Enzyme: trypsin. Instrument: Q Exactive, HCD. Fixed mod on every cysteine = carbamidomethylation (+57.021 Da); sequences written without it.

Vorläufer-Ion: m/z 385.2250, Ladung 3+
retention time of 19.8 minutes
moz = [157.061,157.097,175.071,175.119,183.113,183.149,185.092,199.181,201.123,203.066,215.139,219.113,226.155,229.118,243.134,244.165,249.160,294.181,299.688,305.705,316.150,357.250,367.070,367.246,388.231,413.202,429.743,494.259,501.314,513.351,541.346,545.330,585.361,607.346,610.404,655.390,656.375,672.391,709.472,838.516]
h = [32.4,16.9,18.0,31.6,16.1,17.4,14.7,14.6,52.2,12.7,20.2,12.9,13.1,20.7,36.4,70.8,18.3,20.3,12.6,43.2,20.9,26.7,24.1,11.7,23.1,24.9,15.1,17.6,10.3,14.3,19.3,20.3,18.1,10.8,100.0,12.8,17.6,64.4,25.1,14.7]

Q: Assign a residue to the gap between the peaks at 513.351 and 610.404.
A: A residue mass of 97.053, that of proline (P), matches the observed gap of 97.053.

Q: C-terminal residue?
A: Residue: lysine (K).

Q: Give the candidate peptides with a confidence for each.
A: SDLEVPLRPK (0.99)

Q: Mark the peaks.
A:
m/z 244.165: y2
m/z 513.351: y4
m/z 610.404: y5
m/z 305.705: y5++
m/z 709.472: y6
m/z 838.516: y7
m/z 203.066: b2
m/z 316.150: b3
m/z 226.155: y2-H2O
m/z 175.071: a2
m/z 367.246: internal PLR

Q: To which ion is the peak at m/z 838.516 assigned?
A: m/z 838.516 is labelled y7, which refers to the last 7 residues (EVPLRPK), charge 1+.

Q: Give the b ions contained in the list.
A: b2 and b3.